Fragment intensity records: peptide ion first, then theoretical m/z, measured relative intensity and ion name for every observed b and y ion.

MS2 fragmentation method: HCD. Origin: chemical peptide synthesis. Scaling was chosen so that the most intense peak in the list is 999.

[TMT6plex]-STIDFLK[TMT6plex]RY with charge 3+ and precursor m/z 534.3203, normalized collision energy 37
[182.081, 10] "y1"
[317.202, 40] "b1"
[338.182, 20] "y2"
[404.766, 20] "y4++"
[418.250, 130] "b2"
[478.300, 999] "y5++"
[531.334, 90] "b3"
[535.813, 30] "y6++"
[592.355, 20] "y7++"
[632.389, 130] "b7++"
[642.879, 100] "y8++"
[646.361, 909] "b4"
[695.440, 10] "y3"
[793.429, 140] "b5"
[906.513, 30] "b6"
[955.593, 10] "y5"
[1070.620, 20] "y6"

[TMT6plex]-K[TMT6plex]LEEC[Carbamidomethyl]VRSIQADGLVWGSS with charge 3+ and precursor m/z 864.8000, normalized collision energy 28
[193.082, 95] "y2"
[250.103, 24] "y3"
[436.183, 357] "y4"
[535.251, 48] "y5"
[730.918, 95] "b8++"
[787.460, 24] "b9++"
[851.490, 71] "b10++"
[887.008, 48] "b11++"
[944.522, 238] "b12++"
[973.032, 119] "b13++"
[1029.575, 595] "b14++"
[1079.109, 999] "b15++"
[1172.148, 95] "b16++"
[1200.659, 24] "b17++"

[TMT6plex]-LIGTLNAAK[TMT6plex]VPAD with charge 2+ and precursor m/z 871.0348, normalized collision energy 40
[205.082, 10] "y2"
[302.135, 150] "y3"
[343.254, 999] "b1"
[401.203, 20] "y4"
[456.338, 390] "b2"
[513.360, 210] "b3"
[614.407, 360] "b4"
[670.937, 819] "b9++"
[720.471, 150] "b10++"
[727.492, 180] "b5"
[758.461, 50] "y5"
[804.516, 10] "b12++"
[829.498, 50] "y6"
[841.534, 260] "b6"
[900.535, 30] "y7"
[912.572, 200] "b7"
[983.609, 190] "b8"
[1014.578, 30] "y8"
[1340.867, 20] "b9"

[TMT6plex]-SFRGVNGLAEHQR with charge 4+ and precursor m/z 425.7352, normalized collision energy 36
[175.119, 290] "y1"
[220.622, 240] "y3++"
[303.178, 330] "y2"
[310.690, 50] "b3++"
[317.202, 50] "b1"
[320.662, 40] "y5++"
[339.200, 50] "b4++"
[388.734, 150] "b5++"
[440.236, 440] "y3"
[445.756, 330] "b6++"
[464.271, 40] "b2"
[474.267, 999] "b7++"
[530.809, 370] "b8++"
[566.327, 200] "b9++"
[569.279, 240] "y4"
[630.849, 100] "b10++"
[640.316, 310] "y5"
[692.366, 20] "y12++"
[763.407, 20] "b12++"
[810.422, 20] "y7"
[924.465, 10] "y8"
[947.526, 70] "b7"
[1060.610, 20] "b8"
[1131.647, 10] "b9"

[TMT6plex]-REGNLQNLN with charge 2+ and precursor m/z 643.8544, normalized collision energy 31
[133.061, 90] "y1"
[246.145, 60] "y2"
[343.693, 30] "b4++"
[400.235, 30] "b5++"
[464.264, 230] "b6++"
[521.286, 999] "b7++"
[577.828, 589] "b8++"
[686.378, 50] "b4"
[799.462, 80] "b5"
[927.521, 200] "b6"
[1041.564, 220] "b7"
[1154.648, 40] "b8"

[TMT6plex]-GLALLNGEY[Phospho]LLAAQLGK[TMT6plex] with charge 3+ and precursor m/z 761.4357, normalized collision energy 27
[337.724, 50] "y4++"
[376.276, 210] "y1"
[433.297, 999] "y2"
[546.381, 390] "y3"
[584.397, 70] "b4"
[674.440, 280] "y4"
[697.481, 140] "b5"
[745.477, 300] "y5"
[811.524, 100] "b6"
[816.514, 210] "y6"
[868.545, 30] "b7"
[929.598, 40] "y7"
[997.588, 70] "b8"
[1240.618, 110] "b9"
[1353.702, 140] "b10"
[1466.786, 50] "b11"
[1537.823, 30] "b12"
[1608.860, 20] "b13"

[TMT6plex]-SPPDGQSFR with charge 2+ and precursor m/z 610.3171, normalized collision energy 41
[175.119, 290] "y1"
[317.202, 470] "b1"
[322.187, 70] "y2"
[403.693, 60] "y7++"
[409.219, 50] "y3"
[414.255, 30] "b2"
[452.220, 80] "y8++"
[537.278, 10] "y4"
[594.299, 999] "y5"
[626.335, 290] "b4"
[683.356, 80] "b5"
[709.326, 100] "y6"
[806.379, 190] "y7"
[811.415, 70] "b6"
[898.447, 40] "b7"
[903.432, 360] "y8"

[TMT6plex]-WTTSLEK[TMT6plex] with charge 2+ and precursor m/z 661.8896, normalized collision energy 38
[376.276, 999] "y1"
[416.250, 899] "b1"
[505.318, 470] "y2"
[517.297, 360] "b2"
[618.345, 130] "b3"
[618.402, 170] "y3"
[705.434, 310] "y4"
[806.482, 330] "y5"
[818.461, 170] "b5"
[907.530, 589] "y6"
[947.504, 230] "b6"

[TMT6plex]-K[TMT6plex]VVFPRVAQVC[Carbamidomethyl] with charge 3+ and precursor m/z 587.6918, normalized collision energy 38
[179.048, 999] "y1"
[278.117, 270] "y2"
[294.218, 450] "b1++"
[343.752, 450] "b2++"
[393.286, 619] "b3++"
[466.820, 529] "b4++"
[515.347, 30] "b5++"
[587.428, 190] "b1"
[593.397, 90] "b6++"
[642.931, 40] "b7++"
[678.450, 280] "b8++"
[686.497, 50] "b2"
[742.479, 769] "b9++"
[785.565, 70] "b3"
[792.013, 120] "b10++"
[829.435, 300] "y7"
[932.633, 90] "b4"
[976.503, 280] "y8"
[1075.572, 200] "y9"
[1174.640, 170] "y10"

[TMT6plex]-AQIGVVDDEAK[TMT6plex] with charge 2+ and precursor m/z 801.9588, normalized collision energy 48
[301.207, 879] "b1"
[376.276, 220] "y1"
[429.266, 999] "b2"
[447.313, 180] "y2"
[542.350, 180] "b3"
[576.355, 110] "y3"
[599.371, 430] "b4"
[691.382, 90] "y4"
[698.440, 130] "b5"
[797.508, 30] "b6"
[806.409, 50] "y5"
[905.478, 30] "y6"
[912.535, 30] "b7"
[1027.562, 20] "b8"
[1061.568, 20] "y8"